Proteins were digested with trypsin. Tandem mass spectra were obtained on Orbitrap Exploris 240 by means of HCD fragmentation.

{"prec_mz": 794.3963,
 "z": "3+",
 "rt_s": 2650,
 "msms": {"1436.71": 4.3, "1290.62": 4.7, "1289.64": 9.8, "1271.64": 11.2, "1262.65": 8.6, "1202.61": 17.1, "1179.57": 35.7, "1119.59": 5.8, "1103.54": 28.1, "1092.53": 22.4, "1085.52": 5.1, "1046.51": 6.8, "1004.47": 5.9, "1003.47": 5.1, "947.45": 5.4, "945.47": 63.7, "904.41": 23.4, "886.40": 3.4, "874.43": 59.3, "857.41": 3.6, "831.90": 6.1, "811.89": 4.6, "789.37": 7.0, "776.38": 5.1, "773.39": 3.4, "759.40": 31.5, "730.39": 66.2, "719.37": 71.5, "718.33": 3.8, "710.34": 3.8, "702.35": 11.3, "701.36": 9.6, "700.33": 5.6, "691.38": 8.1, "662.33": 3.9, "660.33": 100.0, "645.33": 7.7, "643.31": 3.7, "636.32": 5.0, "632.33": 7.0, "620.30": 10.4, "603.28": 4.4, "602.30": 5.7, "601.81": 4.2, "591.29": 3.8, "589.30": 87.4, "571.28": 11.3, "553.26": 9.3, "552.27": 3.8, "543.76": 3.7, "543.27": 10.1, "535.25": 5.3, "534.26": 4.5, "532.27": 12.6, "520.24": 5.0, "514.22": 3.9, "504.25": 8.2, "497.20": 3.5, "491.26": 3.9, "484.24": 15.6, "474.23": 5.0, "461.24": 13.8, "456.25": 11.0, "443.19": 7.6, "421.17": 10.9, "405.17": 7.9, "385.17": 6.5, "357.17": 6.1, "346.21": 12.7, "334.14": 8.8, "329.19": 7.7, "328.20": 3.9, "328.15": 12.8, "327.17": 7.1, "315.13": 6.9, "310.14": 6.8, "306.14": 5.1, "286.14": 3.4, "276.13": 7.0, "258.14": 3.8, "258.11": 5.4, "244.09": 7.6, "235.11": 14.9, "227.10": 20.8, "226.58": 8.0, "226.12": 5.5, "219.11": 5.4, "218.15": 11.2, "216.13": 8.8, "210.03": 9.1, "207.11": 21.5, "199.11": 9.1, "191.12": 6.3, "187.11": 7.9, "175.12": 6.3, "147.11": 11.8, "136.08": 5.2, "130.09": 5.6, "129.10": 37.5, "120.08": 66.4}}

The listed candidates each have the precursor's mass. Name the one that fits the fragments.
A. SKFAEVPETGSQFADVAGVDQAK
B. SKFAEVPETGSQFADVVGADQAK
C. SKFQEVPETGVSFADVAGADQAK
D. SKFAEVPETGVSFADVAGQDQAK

C, that is, SKFQEVPETGVSFADVAGADQAK.

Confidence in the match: high, 99%
Explained peaks:
imm F	120.08
y1-H2O+	129.10
y1-NH3+	130.09
y1+	147.11
internal VS	187.11
internal FA-CO	191.12
b2-NH3+	199.11
internal SF-CO	207.11
b2+	216.13
y2+	218.15
internal FA	219.11
internal PE	227.10
internal SF	235.11
internal DQ	244.09
internal QE	258.11
internal TGV	258.14
internal FQ	276.13
internal ADV	286.14
internal SFA	306.14
internal PET-H2O	310.14
internal ADQ	315.13
internal PET	328.15
y3-H2O+	328.20
y3-NH3+	329.19
internal FAD	334.14
y3+	346.21
internal QEV	357.17
internal SFAD	421.17
y4+	461.24
b4-NH3+	474.23
internal PETGV	484.24
b4+	491.26
internal FQEV	504.25
y5+	532.27
b10-H2O++	543.27
b10-NH3++	543.76
b10++	552.27
y6-H2O+	571.28
y6+	589.30
b11++	601.81
b5-H2O+	602.30
b5-NH3+	603.28
b5+	620.30
b12-H2O++	636.32
y7-NH3+	643.31
b12++	645.33
y7+	660.33
a6+	691.38
b6-H2O+	701.36
b6-NH3+	702.35
b13-NH3++	710.34
b6+	719.37
y8+	759.40
b15++	811.89
y17++	831.90
y9-NH3+	857.41
y9+	874.43
b8+	945.47
b9+	1046.51
b10-H2O+	1085.52
y11+	1092.53
b10+	1103.54
y12+	1179.57
b11+	1202.61
b12-H2O+	1271.64
b12+	1289.64
b13+	1436.71